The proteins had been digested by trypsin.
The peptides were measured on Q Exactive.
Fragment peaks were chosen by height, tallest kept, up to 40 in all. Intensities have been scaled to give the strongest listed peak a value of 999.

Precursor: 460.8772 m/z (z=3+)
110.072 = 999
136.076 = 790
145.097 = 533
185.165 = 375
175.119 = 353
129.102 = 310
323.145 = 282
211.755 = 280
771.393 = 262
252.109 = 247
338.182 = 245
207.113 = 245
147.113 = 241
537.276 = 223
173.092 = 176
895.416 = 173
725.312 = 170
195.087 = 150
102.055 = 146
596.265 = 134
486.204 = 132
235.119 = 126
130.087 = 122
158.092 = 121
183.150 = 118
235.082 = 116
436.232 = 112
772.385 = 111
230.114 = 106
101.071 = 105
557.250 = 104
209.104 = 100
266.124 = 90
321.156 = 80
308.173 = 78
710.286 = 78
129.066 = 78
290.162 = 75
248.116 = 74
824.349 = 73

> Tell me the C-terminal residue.
Arginine, symbol R.

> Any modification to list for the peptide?
No modification to report.

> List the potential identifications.
* AYNHAVEEEYR | 0.99

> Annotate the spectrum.
102.06 -> immonium E; 110.07 -> immonium H; 136.08 -> immonium Y; 158.09 -> y(1)-NH3; 175.12 -> y(1); 207.11 -> a(2); 209.10 -> int HA; 252.11 -> int NH; 308.17 -> int HAV; 321.16 -> a(3); 323.15 -> int NHA; 338.18 -> y(2); 486.20 -> b(4); 557.25 -> b(5); 596.27 -> y(4); 725.31 -> y(5); 895.42 -> y(7)

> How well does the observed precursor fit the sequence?
The m/z should be 460.8775 in theory, so the error is -0.6 ppm.

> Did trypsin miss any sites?
None.